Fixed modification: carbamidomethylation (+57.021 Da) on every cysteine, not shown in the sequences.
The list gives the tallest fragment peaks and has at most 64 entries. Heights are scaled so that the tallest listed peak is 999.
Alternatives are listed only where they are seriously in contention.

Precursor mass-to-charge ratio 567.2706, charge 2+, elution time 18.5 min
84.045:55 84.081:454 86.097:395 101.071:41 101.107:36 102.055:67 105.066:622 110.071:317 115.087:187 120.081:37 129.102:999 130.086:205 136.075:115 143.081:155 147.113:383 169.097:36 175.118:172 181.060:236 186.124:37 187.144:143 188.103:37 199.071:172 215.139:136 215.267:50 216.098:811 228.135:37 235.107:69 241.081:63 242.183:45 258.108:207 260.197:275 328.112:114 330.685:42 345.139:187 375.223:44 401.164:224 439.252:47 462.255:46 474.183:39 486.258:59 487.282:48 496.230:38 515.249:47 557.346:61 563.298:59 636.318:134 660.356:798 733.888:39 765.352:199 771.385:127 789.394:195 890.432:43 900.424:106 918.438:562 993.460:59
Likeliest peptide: SQEEPTSDIK
Confidence: 99%
Modifications: none
Explained intensity: 67%
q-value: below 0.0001
Source protein: G domain-containing protein (107980959, A0A7M7J2Y3)
Protein's organism: Nasonia vitripennis
Precursor neutral mass: 1132.527 Da
Fragment matches:
ion	m/z
y1	147.113
y2	260.197
y3	375.223
y4	462.255
y5	563.298
y6	660.356
y6 2+	330.685
y7	789.394
y8	918.438
b2	216.098
b3	345.139
b4	474.183
y1-H2O	129.102
y1-NH3	130.086
y7-H2O	771.385
y8-H2O	900.424
b2-NH3	199.071
b3-NH3	328.112
a2	188.103
internal-QE	258.108
internal-PTSD	401.164
imm(E-H2O)	84.045
imm(K-NH3)	84.081
imm(L/I)	86.097
imm(Q)	101.071
imm(K)	101.107
imm(E)	102.055

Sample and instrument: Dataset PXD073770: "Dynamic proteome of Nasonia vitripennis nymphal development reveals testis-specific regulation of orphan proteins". Derived from Nasonia vitripennis. Proteomic profiling of heads, legs and testes of Nasonia vitripennis males across four successive pupal stages (white, red-eyed white, bicolor, black nymph), with a focus on testis differentiation. Each tissue and stage was sampled as three independent pools of 64 wasps. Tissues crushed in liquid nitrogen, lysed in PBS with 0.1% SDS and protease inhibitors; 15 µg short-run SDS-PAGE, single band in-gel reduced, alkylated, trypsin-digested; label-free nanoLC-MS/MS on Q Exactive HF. The protease here was trypsin. Data were collected on Q Exactive HF.